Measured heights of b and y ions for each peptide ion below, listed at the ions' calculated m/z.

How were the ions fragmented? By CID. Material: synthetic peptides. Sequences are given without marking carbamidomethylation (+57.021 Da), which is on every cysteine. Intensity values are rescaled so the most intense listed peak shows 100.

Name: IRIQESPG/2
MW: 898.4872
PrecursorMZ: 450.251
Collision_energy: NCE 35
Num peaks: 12
173.092 59 y2
260.124 13 y3
270.192 5 b2
364.208 5 b6^2
383.277 2 b3
389.167 4 y4
412.735 11 b7^2
511.335 8 b4
517.225 2 y5
630.309 7 y6
640.378 17 b5
727.410 100 b6

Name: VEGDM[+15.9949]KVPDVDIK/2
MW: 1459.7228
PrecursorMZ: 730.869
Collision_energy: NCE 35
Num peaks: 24
229.118 2 b2
260.197 32 y2
375.224 11 y3
401.167 7 b4
474.292 39 y4
530.789 25 y9^2
548.202 7 b5
588.302 5 y10^2
589.319 5 y5
601.274 9 b11^2
616.813 68 y11^2
657.816 5 b12^2
676.297 14 b6
681.334 11 y12^2
686.372 100 y6
775.365 64 b7
785.440 20 y7
913.535 9 y8
987.445 39 b9
1060.571 11 y9
1086.514 14 b10
1201.541 59 b11
1232.619 5 y11
1314.625 11 b12

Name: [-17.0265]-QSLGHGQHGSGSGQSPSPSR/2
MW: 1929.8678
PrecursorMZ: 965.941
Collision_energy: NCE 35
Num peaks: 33
359.204 7 y3
446.236 2 y4
506.236 24 b5
543.289 26 y5
563.257 15 b6
620.787 3 y13^2
630.321 25 y6
691.316 39 b7
713.327 11 y15^2
758.379 4 y7
781.856 31 y16^2
786.843 1 b17^2
810.367 30 y17^2
815.401 18 y8
828.375 33 b8
866.909 14 y18^2
878.885 1 b19^2
885.396 16 b9
902.433 11 y9
959.454 12 y10
972.428 3 b10
1029.450 7 b11
1046.486 24 y11
1103.508 100 y12
1116.482 3 b12
1173.503 4 b13
1240.567 69 y13
1301.562 21 b14
1368.625 12 y14
1388.594 8 b15
1425.646 43 y15
1572.679 5 b17
1756.763 2 b19

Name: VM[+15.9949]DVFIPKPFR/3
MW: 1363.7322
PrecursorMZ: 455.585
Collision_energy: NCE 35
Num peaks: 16
175.119 14 y1
247.111 3 b2
322.698 28 y5^2
362.138 21 b3
379.240 34 y6^2
419.240 14 y3
473.757 3 b8^2
502.308 100 y8^2
522.283 7 b9^2
547.335 3 y4
559.821 31 y9^2
595.818 14 b10^2
608.275 7 b5
633.339 10 y10^2
644.388 28 y5
904.540 3 y7

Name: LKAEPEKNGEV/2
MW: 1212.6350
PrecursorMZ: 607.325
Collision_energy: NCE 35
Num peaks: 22
242.186 18 b2
313.223 6 b3
338.169 1 y6^2
386.695 2 y7^2
418.193 4 y4
442.266 39 b4
451.217 5 y8^2
455.753 6 b8^2
484.264 10 b9^2
539.319 24 b5
546.288 14 y5
548.785 82 b10^2
550.783 41 y10^2
668.361 11 b6
675.331 1 y6
772.384 100 y7
796.456 10 b7
901.426 15 y8
910.499 5 b8
967.521 13 b9
972.463 78 y9
1096.563 3 b10

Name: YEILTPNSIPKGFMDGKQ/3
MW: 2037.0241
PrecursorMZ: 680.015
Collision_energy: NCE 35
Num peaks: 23
293.113 19 b2
332.193 1 y3
406.197 8 b3
504.253 3 y9^2
519.281 4 b4
578.260 2 y5
604.311 2 y11^2
620.329 5 b5
628.848 2 b11^2
657.359 4 b12^2
661.332 4 y12^2
709.858 35 y13^2
730.893 3 b13^2
760.382 27 y14^2
782.350 1 y7
816.924 56 y15^2
853.927 2 b15^2
873.466 100 y16^2
882.437 1 b16^2
937.988 5 y17^2
946.485 8 b17^2
1007.498 2 y9
1031.541 1 b9

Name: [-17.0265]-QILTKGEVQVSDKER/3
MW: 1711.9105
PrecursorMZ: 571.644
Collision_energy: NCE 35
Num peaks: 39
175.119 6 y1
216.632 11 y3^2
225.123 4 b2
274.145 5 y4^2
284.179 2 b5^2
304.162 8 y2
312.689 2 b6^2
317.661 16 y5^2
338.207 9 b3
367.196 18 y6^2
377.211 2 b7^2
426.745 7 b8^2
431.225 10 y7^2
432.257 26 y3
439.255 24 b4
480.759 37 y8^2
490.774 4 b9^2
540.308 36 b10^2
545.280 8 y9^2
547.283 33 y4
567.350 2 b5
583.824 2 b11^2
624.372 2 b6
634.315 100 y5
637.839 28 y11^2
641.338 3 b12^2
688.362 47 y12^2
705.385 3 b13^2
733.384 63 y6
744.904 7 y13^2
753.414 35 b7
769.907 7 b14^2
801.446 3 y14^2
852.483 20 b8
861.442 11 y7
960.511 2 y8
980.541 22 b9
1079.609 2 b10
1281.668 4 b12

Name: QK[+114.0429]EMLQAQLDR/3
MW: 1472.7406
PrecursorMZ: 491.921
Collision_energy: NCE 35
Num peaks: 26
175.119 7 y1
250.627 2 b3^2
266.148 6 y4^2
290.146 19 y2
301.666 22 y5^2
316.147 1 b4^2
365.696 27 y6^2
371.204 7 b2
372.689 18 b5^2
403.230 46 y3
422.238 8 y7^2
436.718 46 b6^2
472.237 64 b7^2
500.246 3 b3
531.289 58 y4
536.266 22 b8^2
552.279 3 y9^2
592.808 11 b9^2
602.326 100 y5
631.287 10 b4
650.322 8 b10^2
730.384 24 y6
744.371 12 b5
843.468 1 y7
872.429 5 b6
943.467 2 b7